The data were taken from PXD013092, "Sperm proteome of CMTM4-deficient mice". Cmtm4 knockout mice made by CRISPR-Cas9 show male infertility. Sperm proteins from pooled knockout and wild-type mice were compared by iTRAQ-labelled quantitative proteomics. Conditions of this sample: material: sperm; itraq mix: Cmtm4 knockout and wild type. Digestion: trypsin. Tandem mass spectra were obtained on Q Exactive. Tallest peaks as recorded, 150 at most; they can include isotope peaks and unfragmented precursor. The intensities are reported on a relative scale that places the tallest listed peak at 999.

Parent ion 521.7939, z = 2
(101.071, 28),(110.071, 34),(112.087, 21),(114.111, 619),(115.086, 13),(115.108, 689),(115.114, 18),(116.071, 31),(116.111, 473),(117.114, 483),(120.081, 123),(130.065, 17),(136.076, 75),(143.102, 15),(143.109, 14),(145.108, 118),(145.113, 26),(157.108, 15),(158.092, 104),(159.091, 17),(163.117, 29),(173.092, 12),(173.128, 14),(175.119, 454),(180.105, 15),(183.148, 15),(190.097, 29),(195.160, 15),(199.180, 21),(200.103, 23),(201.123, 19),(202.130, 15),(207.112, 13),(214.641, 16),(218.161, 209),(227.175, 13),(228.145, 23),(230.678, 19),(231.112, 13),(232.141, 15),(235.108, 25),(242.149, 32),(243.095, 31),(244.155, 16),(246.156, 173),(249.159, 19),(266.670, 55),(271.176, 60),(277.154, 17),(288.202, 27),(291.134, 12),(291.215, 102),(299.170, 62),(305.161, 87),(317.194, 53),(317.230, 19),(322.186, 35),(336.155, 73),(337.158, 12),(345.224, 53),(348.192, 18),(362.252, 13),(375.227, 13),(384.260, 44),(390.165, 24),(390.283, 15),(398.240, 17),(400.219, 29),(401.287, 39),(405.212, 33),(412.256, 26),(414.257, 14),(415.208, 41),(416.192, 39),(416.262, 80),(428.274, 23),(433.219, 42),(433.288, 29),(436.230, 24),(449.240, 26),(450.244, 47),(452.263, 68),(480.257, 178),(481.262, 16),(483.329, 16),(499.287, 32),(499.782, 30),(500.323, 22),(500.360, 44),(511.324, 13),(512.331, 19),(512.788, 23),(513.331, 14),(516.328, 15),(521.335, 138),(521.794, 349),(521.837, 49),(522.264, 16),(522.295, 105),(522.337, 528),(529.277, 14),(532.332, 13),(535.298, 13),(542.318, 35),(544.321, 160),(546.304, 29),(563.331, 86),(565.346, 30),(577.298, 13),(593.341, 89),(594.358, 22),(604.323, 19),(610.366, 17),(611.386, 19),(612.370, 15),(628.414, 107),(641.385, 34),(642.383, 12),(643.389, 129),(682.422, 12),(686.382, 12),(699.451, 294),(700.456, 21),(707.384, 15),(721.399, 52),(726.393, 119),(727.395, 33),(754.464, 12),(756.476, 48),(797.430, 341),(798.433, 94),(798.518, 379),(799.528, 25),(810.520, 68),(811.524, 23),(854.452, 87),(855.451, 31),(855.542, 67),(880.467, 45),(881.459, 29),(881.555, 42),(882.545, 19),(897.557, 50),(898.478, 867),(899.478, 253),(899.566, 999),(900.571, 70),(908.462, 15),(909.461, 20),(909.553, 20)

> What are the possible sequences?
[iTRAQ4plex]-TAYLQFR [firm]

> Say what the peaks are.
Q immonium 101.071 | R-NH3 immonium 112.087 | reporter ion 114.111 | reporter ion 115.108 | reporter ion 115.114 | reporter ion 116.111 | reporter ion 117.114 | F immonium 120.081 | Y immonium 136.076 | whole tag 145.108 | y1-H2O 157.108 | y1-NH3 158.092 | y1 175.119 | a1 218.161 | b1 246.156 | y2-NH3 305.161 | b2 317.194 | y2 322.186 | int. AYL 348.192 | int. YLQ 405.212 | y3-NH3 433.219 | y3 450.244 | a3 452.263 | b3 480.257 | b3 isotope 481.262 | prec-H2O(2+) 512.788 | prec(2+) 521.794 | prec(2+) isotope 522.295 | y4-NH3 546.304 | y4 563.331 | a4 565.346 | b4 593.341 | b5 721.399 | y5 726.393 | y5 isotope 727.395 | y6 797.430 | y6 isotope 798.433

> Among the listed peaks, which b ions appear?
b1, b2, b3, b4 and b5.

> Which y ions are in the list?
y1, y2, y3, y4, y5 and y6.

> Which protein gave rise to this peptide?
Carnitine O-acetyltransferase (Crat, P47934), residues 105 to 111.